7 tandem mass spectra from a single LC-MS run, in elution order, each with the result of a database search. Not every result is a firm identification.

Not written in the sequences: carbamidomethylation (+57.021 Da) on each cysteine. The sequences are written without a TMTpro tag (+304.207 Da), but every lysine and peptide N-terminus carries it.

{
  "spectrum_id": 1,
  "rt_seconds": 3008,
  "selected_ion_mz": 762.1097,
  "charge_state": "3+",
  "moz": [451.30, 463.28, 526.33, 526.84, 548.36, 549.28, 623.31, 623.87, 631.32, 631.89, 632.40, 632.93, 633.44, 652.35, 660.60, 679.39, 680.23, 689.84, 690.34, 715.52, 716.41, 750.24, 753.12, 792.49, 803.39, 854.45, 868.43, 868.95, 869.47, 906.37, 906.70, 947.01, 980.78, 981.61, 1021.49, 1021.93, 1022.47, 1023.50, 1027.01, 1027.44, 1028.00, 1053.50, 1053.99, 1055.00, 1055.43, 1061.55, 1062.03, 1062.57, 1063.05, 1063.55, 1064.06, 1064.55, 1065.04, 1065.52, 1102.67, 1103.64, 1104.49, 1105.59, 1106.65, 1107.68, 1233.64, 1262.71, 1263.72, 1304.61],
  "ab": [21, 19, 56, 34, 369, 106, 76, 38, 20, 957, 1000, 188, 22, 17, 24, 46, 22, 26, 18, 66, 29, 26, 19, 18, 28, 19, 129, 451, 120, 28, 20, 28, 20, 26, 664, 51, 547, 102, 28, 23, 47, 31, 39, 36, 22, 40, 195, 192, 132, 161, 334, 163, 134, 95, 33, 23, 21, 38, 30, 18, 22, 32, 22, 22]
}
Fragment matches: y6++ 632.40 | b7 1021.49 | b11++ 868.95 | y2 548.36 | y2 isotope 549.28 | b4 679.39 | y6 1262.71 | b6 906.37 | b4 isotope 680.23 | y6 isotope 1263.72 | y1 451.30 | y3 980.78 | b2 463.28 | b5 792.49
Candidates, best first:
* SASELNDPNAKPK as its M+1 isotope | weak, 60%
* SASELNDPN[Deamidated]AKPK | very weak, 35%
Either deamidation, or the instrument picked a heavier isotope.
Organism: Streptomyces formicae
Measured neutral mass: 2283.307 Da (M+1 peak)

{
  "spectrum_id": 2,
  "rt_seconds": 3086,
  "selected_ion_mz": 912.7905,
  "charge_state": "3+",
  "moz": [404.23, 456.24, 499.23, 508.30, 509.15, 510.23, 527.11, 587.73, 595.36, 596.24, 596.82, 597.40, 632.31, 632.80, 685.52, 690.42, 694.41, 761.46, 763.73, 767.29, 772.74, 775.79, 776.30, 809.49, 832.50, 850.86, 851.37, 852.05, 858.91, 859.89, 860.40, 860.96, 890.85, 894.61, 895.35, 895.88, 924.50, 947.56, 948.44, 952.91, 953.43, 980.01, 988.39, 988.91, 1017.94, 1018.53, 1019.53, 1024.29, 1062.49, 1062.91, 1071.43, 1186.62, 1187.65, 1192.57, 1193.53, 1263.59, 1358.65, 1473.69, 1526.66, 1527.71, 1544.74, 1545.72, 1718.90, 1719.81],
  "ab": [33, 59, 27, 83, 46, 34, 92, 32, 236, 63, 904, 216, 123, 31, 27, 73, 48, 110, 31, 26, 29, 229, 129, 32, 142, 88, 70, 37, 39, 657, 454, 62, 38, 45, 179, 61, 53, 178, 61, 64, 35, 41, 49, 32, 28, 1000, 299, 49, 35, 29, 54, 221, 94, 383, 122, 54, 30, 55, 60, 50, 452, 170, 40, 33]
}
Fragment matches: b9 1018.53 | y9++ 596.82 | y15++ 859.89 | b15 1544.74 | y9 1192.57 | b9 isotope 1019.53 | y3 595.36 | y13++ 775.79 | b11 1186.62 | y16++ 895.35 | b8 947.56 | b15 isotope 1545.72 | b7 832.50 | y10++ 632.31 | y9 isotope 1193.53 | b6 761.46 | b11 isotope 1187.65 | y15-H2O++ 850.86 | y2 508.30 | b5 690.42 | y17++ 952.91 | y3 isotope 596.24 | b8 isotope 948.44 | b14 1473.69 | b21++ 1071.43 | y10 1263.59 | y6 924.50 | y18++ 988.39 | y4 694.41 | y15 1718.90 | b21-H2O++ 1062.49 | b1 404.23 | y15 isotope 1719.81 | y5 809.49 | b13 1358.65
Candidates, best first:
* VGASAAADAPAN[Deamidated]GDAPGNDDVSGK | strong, 90%
Mods: deamidation on N12
Molecular formula: C101[13C]14H184N28[15N]4O44
Bonds covered: 15 of 23
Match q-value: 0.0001
Organism: Streptomyces formicae
Measured neutral mass: 2735.350 Da

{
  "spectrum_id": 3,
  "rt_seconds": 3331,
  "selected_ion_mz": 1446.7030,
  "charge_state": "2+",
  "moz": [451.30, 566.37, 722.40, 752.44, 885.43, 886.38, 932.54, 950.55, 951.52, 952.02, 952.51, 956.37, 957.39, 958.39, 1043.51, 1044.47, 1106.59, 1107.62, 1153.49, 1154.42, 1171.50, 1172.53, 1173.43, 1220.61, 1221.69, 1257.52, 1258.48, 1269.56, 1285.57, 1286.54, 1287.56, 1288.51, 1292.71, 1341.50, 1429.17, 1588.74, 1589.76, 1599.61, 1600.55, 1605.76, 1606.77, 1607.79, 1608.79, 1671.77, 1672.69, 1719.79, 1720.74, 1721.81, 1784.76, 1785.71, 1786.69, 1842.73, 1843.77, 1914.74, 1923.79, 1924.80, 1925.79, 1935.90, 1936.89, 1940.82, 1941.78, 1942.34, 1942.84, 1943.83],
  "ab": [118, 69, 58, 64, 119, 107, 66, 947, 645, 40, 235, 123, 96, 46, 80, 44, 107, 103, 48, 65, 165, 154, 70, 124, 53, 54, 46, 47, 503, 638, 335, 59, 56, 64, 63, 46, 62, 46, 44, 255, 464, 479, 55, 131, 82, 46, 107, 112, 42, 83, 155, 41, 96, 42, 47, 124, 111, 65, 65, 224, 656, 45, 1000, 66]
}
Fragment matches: y6 950.55 | b15 1941.78 | y6 isotope 951.52 | b8 1285.57 | y13 isotope 1607.79 | y13 1606.77 | b7 1171.50 | b7 isotope 1172.53 | b15-NH3 1924.80 | b5 956.37 | b4 885.43 | y1 451.30 | y14 isotope 1721.81 | b15-NH3 isotope 1925.79 | y14 1720.74 | y8 1106.59 | b5 isotope 957.39 | b13 1785.71 | b6 1043.51 | y6-H2O 932.54 | y16 1935.90 | y16 isotope 1936.89 | b7-NH3 1154.42 | y4 752.44 | y13-NH3 1589.76 | b3 722.40 | y10 1292.71 | a8 1257.52 | b7-H2O 1153.49 | b15-H2O 1923.79 | b11 1599.61 | y13-H2O 1588.74 | b11 isotope 1600.55 | b6 isotope 1044.47 | b14 1842.73
Candidates, best first:
* CEQYASQNPGCAN[Deamidated]GVPTSVDK as its M+1 isotope | moderate, 75%
* CEQYASQN[Deamidated]PGCANGVPTSVDK as its M+1 isotope | very weak, 10%
Organism: Streptomyces formicae
Measured neutral mass: 2891.391 Da (M+1 peak)

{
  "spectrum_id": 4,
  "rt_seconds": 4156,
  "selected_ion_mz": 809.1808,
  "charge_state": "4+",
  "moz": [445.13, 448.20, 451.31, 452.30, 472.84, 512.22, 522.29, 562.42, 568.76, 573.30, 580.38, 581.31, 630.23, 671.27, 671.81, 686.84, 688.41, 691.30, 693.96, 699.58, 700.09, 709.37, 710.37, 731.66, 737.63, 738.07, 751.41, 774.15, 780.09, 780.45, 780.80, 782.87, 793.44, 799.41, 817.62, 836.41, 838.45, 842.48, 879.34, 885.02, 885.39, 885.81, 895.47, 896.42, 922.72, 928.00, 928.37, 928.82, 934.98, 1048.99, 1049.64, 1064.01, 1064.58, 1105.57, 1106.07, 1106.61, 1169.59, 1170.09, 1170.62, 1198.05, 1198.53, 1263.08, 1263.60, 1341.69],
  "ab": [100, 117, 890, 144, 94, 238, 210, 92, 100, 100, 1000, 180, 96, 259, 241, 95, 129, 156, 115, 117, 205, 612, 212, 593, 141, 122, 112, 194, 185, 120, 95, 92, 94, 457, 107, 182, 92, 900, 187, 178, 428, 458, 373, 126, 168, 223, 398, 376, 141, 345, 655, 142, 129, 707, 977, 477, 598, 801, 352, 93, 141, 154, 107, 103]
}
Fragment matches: y2 580.38 | b17++ 1106.07 | y1 451.31 | b18++ 1170.09 | y3 709.37 | y5 895.47 | b16++ 1048.99 | y6++ 512.22 | y3 isotope 710.37 | y2 isotope 581.31 | b20++ 1263.08 | y1 isotope 452.30 | b14++ 934.98 | b19++ 1198.53 | b4 688.41 | y5 isotope 896.42 | y5++ 448.20 | b11++ 751.41 | y7++ 568.76 | y2-H2O 562.42 | y4 838.45
Candidates, best first:
* AALQQQVTDLETQHQTLQGEEEK as its M+1 isotope | strong, 85%
Mods: only the fixed ones
Molecular formula: C125[13C]14H228N34[15N]4O49
Bonds covered: 10 of 22
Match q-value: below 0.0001
Measured neutral mass: 3232.694 Da (M+1 peak)

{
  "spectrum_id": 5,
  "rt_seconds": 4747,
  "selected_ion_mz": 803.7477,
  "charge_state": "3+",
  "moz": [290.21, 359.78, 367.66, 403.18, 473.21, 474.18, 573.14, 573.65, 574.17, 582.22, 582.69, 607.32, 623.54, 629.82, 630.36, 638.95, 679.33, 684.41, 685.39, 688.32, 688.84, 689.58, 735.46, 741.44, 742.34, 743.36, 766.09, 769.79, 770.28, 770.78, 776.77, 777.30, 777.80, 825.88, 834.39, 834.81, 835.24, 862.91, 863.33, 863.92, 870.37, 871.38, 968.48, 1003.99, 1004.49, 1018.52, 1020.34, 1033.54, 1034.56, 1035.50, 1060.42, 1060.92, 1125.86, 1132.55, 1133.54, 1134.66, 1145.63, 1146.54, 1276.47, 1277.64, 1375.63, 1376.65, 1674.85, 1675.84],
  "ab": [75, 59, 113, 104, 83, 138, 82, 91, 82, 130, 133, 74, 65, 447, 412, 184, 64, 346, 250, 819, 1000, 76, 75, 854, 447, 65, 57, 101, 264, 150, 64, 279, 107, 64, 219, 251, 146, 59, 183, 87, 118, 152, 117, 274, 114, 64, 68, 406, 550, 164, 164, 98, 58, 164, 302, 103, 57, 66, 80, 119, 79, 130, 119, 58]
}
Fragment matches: b12++ 688.84 | y7 741.44 | y7 isotope 742.34 | b11-H2O++ 629.82 | y9 1033.54 | y6 684.41 | b18++ 1003.99 | b13++ 770.28 | b14++ 834.81 | b11++ 638.95 | b15++ 863.33 | b19++ 1060.42 | y10 1132.55 | y4 474.18 | b10++ 582.69 | y8 870.37 | b17++ 968.48 | y3 403.18 | b12 1375.63 | y2 290.21 | b4 607.32 | y11++ 623.54 | b12-H2O++ 679.33 | b10-H2O 1145.63
Candidates, best first:
* STGGPDAEGSLVYEGPLALDR as its M+1 isotope | very strong, 99%
Mods: only the fixed ones
Molecular formula: C98[13C]7H167N25[15N]2O37
Bonds covered: 10 of 20
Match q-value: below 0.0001
Organism: Streptomyces formicae
Measured neutral mass: 2408.221 Da (M+1 peak)

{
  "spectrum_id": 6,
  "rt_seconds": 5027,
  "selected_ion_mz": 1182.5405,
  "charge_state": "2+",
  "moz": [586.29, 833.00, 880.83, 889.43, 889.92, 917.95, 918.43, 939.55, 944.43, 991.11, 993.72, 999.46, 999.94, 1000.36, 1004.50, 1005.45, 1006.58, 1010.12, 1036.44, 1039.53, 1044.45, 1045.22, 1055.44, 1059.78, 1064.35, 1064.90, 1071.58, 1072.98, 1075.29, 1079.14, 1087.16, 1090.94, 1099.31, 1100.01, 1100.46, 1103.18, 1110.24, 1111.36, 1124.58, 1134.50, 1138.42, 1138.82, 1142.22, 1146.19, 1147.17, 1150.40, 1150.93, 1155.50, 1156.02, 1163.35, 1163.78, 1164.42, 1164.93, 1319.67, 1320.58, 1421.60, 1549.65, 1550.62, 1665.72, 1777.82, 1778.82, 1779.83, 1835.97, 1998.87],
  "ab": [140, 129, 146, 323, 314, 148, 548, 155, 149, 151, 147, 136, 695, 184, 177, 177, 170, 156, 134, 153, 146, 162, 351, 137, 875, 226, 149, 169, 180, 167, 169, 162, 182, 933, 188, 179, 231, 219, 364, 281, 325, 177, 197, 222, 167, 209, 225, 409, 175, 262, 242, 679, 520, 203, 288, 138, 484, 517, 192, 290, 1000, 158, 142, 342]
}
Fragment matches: b13 1778.82 | b11 1550.62 | b15 1998.87 | b9 1320.58 | b12 1665.72 | b13 isotope 1779.83 | y9 or b7-H2O 1044.45 | b14 1835.97 | y5 586.29 | b10 1421.60
Candidates, best first:
* Q[Deamidated]ALEEEGEETEDLGYEAF | moderate, 75%
Measured neutral mass: 2363.066 Da

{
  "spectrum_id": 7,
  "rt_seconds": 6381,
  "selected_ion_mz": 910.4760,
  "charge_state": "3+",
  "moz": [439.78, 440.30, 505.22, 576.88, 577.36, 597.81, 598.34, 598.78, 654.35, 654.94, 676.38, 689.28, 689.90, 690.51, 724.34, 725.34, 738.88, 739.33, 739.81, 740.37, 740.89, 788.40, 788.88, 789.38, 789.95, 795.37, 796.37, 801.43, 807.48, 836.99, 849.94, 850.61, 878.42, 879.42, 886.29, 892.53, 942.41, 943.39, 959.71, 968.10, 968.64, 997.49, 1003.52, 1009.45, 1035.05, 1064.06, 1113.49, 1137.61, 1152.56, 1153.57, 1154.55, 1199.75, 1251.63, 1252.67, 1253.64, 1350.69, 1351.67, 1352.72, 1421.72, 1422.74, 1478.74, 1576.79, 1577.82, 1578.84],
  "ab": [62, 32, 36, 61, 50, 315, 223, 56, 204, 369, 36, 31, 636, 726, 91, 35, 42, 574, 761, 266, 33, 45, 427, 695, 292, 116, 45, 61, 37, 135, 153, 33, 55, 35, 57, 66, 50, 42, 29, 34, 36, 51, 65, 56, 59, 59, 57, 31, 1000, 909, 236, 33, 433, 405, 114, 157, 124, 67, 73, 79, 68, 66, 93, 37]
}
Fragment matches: y10 1152.56 | y10 isotope 1153.57 | b12++ 739.81 | b11++ 689.90 | y11 1251.63 | b13++ 788.88 | y11 isotope 1252.67 | b9++ 597.81 | b10++ 654.35 | y12 1350.69 | y12 isotope 1351.67 | y7 795.37 | y6 724.34 | y13 isotope 1422.74 | y13 1421.72 | b13 1576.79 | y10++ 576.88 | b7 1009.45 | b6 878.42 | y8 942.41 | b5 807.48 | b4 676.38 | y6 isotope 725.34 | b6 isotope 879.42 | b8 1137.61
Candidates, best first:
* SNLGMAMQGLAVVPLFAGYDVDR as its M+1 isotope | very strong, 98%
Mods: only the fixed ones
Molecular formula: C115[13C]7H195N29[15N]2O35S2
Bonds covered: 13 of 22
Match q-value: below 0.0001
Organism: Streptomyces formicae
Measured neutral mass: 2728.406 Da (M+1 peak)

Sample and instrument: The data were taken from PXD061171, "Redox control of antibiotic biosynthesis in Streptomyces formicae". Organism(s): Streptomyces formicae. Recorded for this sample: material: whole-cell biomass; medium: SFM agar; time: 5 days growth. Digestion protease: trypsin. Fragment spectra were generated by CID and measured on Orbitrap Eclipse. Fragment m/z values are accurate only to about 0.5.